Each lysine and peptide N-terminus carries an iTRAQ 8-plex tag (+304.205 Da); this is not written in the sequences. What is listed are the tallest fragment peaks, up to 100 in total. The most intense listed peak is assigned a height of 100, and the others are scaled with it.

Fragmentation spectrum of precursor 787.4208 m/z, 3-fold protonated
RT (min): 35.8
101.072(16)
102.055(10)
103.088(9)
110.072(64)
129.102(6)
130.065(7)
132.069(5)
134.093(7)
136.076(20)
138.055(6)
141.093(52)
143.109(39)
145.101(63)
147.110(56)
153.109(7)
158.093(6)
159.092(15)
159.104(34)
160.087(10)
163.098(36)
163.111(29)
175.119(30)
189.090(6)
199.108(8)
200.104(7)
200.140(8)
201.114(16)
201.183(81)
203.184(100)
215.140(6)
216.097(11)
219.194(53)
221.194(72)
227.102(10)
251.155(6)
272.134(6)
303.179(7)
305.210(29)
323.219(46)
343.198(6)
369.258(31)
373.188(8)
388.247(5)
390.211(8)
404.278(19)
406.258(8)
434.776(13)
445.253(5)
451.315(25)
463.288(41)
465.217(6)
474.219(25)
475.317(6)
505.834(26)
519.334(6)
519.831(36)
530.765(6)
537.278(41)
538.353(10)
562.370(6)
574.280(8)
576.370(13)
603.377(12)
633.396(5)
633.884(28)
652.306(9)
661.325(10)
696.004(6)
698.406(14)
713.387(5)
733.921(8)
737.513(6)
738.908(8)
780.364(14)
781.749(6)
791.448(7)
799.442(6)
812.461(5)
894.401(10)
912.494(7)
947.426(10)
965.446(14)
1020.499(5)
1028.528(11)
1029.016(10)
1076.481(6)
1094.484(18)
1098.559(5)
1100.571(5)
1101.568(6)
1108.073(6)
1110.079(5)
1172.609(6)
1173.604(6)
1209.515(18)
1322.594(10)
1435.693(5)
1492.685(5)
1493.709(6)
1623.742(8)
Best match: MKGLIDEANQDFTNR, 0.50 / KMGLIDEANQDFTNR, 0.45
Observed mass: 2359.241 Da
Assigned peaks for the leading candidate: [(463.288, "b(3)++"), (537.278, "y(4)"), (519.831, "b(4)++"), (175.119, "y(1)"), (305.210, "intact tag"), (633.884, "b(6)++"), (474.219, "y(8)-H2O++"), (1094.484, "y(9)"), (1209.515, "y(10)"), (101.072, "Q immonium"), (698.406, "b(7)++"), (965.446, "y(8)"), (780.364, "y(6)"), (434.776, "b(2)++"), (576.370, "b(5)++"), (894.401, "y(7)"), (947.426, "y(8)-H2O"), (102.055, "E immonium"), (1322.594, "y(11)"), (652.306, "y(5)"), (390.211, "y(3)"), (733.921, "b(8)++"), (373.188, "y(3)-NH3"), (912.494, "b(11)++"), (781.749, "parent-NH3+++"), (272.134, "y(2)-NH3"), (1076.481, "y(9)-H2O"), (158.093, "y(1)-NH3"), (1492.685, "y(13)"), (1435.693, "y(12)")]

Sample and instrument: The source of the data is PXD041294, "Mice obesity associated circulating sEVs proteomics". The sample: organism: Mus musculus; strain: C57BL/6; material: circulating small extracellular vesicles from blood; extract: ultracentrifugation-purified small extracellular vesicles, tryptic peptides; diet: control diet and high fat diet samples mixed (iTRAQ). For digestion, trypsin was used. The instrument in this experiment was Q Exactive.